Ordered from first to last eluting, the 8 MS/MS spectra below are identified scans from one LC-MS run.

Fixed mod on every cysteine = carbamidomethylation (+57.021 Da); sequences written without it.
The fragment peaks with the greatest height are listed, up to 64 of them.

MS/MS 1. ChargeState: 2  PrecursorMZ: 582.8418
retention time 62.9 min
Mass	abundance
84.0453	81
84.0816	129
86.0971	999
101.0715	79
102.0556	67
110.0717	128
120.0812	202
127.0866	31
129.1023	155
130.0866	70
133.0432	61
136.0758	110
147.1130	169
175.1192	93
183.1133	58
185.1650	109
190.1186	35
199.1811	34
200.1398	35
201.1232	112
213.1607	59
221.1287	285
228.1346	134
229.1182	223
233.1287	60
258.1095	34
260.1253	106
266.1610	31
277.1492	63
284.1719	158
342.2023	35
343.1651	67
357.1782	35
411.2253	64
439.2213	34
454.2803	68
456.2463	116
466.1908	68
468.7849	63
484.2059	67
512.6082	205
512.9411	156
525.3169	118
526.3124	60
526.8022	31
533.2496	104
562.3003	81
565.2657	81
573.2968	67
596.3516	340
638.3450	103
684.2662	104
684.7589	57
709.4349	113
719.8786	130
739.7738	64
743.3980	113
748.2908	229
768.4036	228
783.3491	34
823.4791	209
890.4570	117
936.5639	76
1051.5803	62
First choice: LDLNLAAAVHK, probability 0.99
Modified residues: none
Molecular formula: C52H89N15O15
Peaks accounted for:
84.08,imm. K-NH3
86.10,imm. L/I
110.07,imm. H
129.10,y1-H2O
130.09,y1-NH3
147.11,y1
200.14,internal-LN-CO
201.12,a2
228.13,internal-LN
229.12,b2
266.16,y2-H2O
284.17,y2
342.20,b3
439.22,b4-NH3
454.28,y4
456.25,b4
468.78,y9++
525.32,y5
596.35,y6
709.43,y7
823.48,y8
936.56,y9
1051.58,y10

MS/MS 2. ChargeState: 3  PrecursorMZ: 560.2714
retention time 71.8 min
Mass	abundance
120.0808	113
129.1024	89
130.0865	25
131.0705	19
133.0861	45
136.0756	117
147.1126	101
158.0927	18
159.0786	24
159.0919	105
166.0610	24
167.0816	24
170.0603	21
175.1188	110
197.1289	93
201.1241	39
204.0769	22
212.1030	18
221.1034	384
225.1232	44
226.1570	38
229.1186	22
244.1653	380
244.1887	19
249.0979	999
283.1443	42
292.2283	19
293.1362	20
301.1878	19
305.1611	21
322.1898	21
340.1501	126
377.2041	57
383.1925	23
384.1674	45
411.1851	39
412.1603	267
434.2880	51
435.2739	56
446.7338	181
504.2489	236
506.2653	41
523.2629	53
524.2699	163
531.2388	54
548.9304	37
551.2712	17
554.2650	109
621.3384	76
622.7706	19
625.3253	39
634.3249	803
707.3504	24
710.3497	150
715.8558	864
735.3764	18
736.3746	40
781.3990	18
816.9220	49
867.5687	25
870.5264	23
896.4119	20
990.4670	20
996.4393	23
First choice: [Gln->pyro-Glu]-QHYFIDRDGEIFR, probability 0.99
Modified residues: cyclisation to pyroglutamate on the N-terminus
Molecular formula: C77H107N21O22
Peaks accounted for:
120.08,imm. F
136.08,imm. Y
158.09,y1-NH3
175.12,y1
201.12,internal-ID-CO
221.10,a2
229.12,internal-ID
249.10,b2
305.16,y2-NH3
322.19,y2
384.17,a3
412.16,b3
435.27,y3
446.73,y7++
504.25,y8++
523.26,y12+++
554.27,prec-H2O+++
621.34,y5
622.77,b10++
625.33,y10-H2O++
634.32,y10++
707.35,y11-NH3++
715.86,y11++
990.47,y8-NH3

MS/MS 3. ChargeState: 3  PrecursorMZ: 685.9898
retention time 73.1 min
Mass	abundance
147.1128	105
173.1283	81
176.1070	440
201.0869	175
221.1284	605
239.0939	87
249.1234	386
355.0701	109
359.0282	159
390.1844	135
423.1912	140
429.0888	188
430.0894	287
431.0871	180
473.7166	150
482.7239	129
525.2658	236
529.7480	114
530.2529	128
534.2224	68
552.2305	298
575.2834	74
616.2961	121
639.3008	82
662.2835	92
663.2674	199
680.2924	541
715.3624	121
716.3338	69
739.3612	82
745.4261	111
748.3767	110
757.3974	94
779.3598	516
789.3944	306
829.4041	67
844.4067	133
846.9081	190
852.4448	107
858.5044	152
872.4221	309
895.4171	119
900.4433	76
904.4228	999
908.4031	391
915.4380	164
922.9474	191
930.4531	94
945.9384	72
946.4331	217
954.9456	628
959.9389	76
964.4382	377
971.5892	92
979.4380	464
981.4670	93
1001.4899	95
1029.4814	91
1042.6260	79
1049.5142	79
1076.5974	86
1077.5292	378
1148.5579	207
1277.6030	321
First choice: FTDDLRESIAEVQEM[Oxidation]EK, probability 0.99
Modified residues: oxidation on M15
Molecular formula: C86H138N22O34S
Peaks accounted for:
147.11,y1
201.09,internal-AE
221.13,a2
249.12,b2
390.18,y6++
423.19,y3
473.72,b8-H2O++
482.72,b8++
534.22,y4-H2O
552.23,y4
616.30,y5-CH4SO
639.30,b11++
662.28,y5-H2O
663.27,y5-NH3
680.29,y5
715.36,y6-CH4SO
757.40,y13-CH4SO++
779.36,y6
789.39,y13++
844.41,y7-CH4SO
846.91,y14++
872.42,y15-CH4SO++
895.42,y15-H2O++
904.42,y15++
908.40,y7
915.44,y8-CH4SO
922.95,y16-CH4SO++
945.94,y16-H2O++
946.43,b8-H2O
954.95,y16++
964.44,b8
979.44,y8
1077.53,b9
1148.56,b10
1277.60,b11

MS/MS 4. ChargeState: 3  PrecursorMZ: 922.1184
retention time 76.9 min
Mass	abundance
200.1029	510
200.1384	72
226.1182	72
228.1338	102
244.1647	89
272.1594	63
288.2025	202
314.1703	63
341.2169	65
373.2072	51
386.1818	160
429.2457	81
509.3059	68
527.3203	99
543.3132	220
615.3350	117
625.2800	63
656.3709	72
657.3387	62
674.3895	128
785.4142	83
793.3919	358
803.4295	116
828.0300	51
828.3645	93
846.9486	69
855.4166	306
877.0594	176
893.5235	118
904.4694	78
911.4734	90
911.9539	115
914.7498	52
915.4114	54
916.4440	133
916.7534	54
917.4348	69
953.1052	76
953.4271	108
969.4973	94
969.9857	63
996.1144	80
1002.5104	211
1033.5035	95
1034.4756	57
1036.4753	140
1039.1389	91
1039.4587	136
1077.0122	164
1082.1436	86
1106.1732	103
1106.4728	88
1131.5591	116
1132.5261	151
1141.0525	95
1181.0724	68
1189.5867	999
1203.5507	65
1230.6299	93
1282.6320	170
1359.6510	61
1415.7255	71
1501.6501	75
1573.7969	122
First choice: AQWPQSEDEGPLNLTSGPEPARDIR with an M+1 precursor, probability 0.90
Modified residues: none
Molecular formula: C118H183N35O42
Peaks accounted for:
200.10,b2
288.20,y2
341.22,internal-LNL
386.18,b3
793.39,y22+++
846.95,y16++
855.42,y23+++
911.47,y17++
1033.50,y19++
1077.01,y20++
1132.53,y21-NH3++
1141.05,y21++
1181.07,b22++
1189.59,y22++
1282.63,y23++

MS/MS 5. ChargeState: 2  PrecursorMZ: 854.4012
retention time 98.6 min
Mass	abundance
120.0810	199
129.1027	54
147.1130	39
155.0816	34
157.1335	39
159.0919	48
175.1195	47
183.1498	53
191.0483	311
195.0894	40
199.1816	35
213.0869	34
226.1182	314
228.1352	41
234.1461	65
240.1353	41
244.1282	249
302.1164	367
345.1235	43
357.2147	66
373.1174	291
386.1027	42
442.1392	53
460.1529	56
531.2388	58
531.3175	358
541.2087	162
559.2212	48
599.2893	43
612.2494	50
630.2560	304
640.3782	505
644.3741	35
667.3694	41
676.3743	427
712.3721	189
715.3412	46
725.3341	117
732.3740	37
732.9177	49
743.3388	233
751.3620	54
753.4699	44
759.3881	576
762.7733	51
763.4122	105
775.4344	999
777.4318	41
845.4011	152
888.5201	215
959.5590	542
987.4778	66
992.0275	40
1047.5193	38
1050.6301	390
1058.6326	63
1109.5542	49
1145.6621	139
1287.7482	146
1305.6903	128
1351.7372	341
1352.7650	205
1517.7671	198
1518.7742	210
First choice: [Carbamyl]-M[Oxidation]PDCSVALPFPSISK, probability 0.90
Modified residues: carbamylation on the N-terminus and oxidation on M1
Molecular formula: C74H118N18O24S2
Peaks accounted for:
120.08,imm. F
129.10,y1-H2O
147.11,y1
191.05,b1
234.15,y2
373.12,internal-PDC
460.15,internal-PDCS
531.32,y5
559.22,internal-PDCSV
630.26,internal-PDCSVA
759.39,y14++
775.43,y7
845.40,prec-H2O++
888.52,y8
959.56,y9
1058.63,y10
1145.66,y11
1305.69,y12
1517.77,y14
1518.77,y14 iso1

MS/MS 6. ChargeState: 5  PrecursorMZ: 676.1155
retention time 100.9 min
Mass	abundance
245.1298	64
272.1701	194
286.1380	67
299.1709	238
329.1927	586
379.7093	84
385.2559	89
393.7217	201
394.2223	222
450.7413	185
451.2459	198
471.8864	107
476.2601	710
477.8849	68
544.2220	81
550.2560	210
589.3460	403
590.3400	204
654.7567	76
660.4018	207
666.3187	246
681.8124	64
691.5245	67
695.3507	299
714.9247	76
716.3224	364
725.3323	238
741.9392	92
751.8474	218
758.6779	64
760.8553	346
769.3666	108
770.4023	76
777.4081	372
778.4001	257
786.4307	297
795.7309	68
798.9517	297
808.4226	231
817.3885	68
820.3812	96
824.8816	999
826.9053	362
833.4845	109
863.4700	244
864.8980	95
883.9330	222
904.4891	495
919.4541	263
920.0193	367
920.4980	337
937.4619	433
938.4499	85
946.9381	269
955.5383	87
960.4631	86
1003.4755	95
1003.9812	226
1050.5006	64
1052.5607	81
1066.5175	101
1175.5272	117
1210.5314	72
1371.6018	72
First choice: SHFQNHRPGEATSAQPFLCCLCGMIFPGR with an M+1 precursor, probability 0.90
Modified residues: only the fixed ones
Molecular formula: C145H219N45O41S4
Peaks accounted for:
329.19,y3
476.26,y4
550.26,b15+++
589.35,y5
681.81,b12++
716.32,b13-H2O++
725.33,b13++
751.85,b14-H2O++
760.86,b14++
777.41,y7
824.88,b15++
864.90,b16-NH3++
946.94,b17++
1003.48,b18++
1003.98,b18++ iso1
1210.53,y10

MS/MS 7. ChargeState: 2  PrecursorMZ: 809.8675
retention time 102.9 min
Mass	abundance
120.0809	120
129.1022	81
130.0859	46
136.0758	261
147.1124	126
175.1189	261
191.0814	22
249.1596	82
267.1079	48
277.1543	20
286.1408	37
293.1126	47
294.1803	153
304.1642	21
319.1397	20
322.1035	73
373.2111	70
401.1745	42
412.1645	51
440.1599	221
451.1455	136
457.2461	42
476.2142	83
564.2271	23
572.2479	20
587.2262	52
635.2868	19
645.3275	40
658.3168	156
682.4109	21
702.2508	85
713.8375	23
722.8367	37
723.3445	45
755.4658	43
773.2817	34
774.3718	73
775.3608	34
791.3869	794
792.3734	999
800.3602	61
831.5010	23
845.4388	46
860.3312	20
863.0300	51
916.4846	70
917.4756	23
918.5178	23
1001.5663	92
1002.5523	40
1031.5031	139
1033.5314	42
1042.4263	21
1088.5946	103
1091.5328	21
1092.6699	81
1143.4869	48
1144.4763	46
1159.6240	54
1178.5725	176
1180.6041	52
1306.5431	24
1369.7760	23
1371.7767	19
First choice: [Carbamyl]-MEHFDASLSTYFK, probability 0.99
Modified residues: carbamylation on the N-terminus
Molecular formula: C73H103N17O23S
Peaks accounted for:
120.08,imm. F
129.10,y1-H2O
130.09,y1-NH3
136.08,imm. Y
147.11,y1
277.15,y2-NH3
294.18,y2
457.25,y3
645.33,y5
658.32,y11++
713.84,y12-H2O++
722.84,y12++
723.34,y12++ iso1
845.44,y7
916.48,y8
1031.50,y9
1144.48,b10-H2O
1178.57,y10

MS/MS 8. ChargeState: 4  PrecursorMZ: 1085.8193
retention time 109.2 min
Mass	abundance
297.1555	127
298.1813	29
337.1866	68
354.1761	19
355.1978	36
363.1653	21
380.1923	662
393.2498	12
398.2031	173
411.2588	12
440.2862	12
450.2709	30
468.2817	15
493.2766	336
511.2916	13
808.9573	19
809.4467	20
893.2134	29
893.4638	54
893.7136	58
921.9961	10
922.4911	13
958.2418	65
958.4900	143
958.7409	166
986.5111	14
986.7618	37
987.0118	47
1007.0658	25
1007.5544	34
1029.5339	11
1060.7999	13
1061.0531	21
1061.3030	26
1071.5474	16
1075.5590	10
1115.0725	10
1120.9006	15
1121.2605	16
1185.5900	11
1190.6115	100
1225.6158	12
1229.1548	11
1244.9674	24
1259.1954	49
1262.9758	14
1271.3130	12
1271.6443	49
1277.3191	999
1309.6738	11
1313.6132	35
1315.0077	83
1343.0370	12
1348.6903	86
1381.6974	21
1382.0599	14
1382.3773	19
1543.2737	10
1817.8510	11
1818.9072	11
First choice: [Carbamyl]-GPVTIPYPLFQSHVEDLYVEGLPEGIPFRRPSTYGIPR, probability 0.90
Modified residues: carbamylation on the N-terminus
Molecular formula: C202H303N51O56
Peaks accounted for:
297.16,b3
363.17,internal-FQS
380.19,b4-H2O
398.20,b4
411.26,internal-PVTI
493.28,b5-H2O
511.29,b5
808.96,y14++
922.00,y16++
922.49,y16++ iso1
1007.07,y18++
1029.53,y9-NH3
1060.80,y37++++
1061.05,y37++++ iso1
1061.30,y37++++ iso2
1071.55,y28+++
1190.61,y31+++
1244.97,y32+++
1259.20,y22++
1277.32,y33+++
1315.01,y34+++
1348.69,y35+++
1381.70,y36+++

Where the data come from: The sample is from Homo sapiens. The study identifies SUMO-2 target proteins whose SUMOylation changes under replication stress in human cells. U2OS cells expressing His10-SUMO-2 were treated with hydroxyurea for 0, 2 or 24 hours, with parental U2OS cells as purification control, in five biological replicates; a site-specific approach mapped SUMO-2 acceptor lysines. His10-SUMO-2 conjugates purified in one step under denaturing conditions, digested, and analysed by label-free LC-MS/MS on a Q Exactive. The sample: strain: U2OS; treatment: hydroxyurea; time: 2 h; extract: His10-SUMO-2 conjugate purification (denaturing). Enzyme: trypsin. Frag. method: HCD.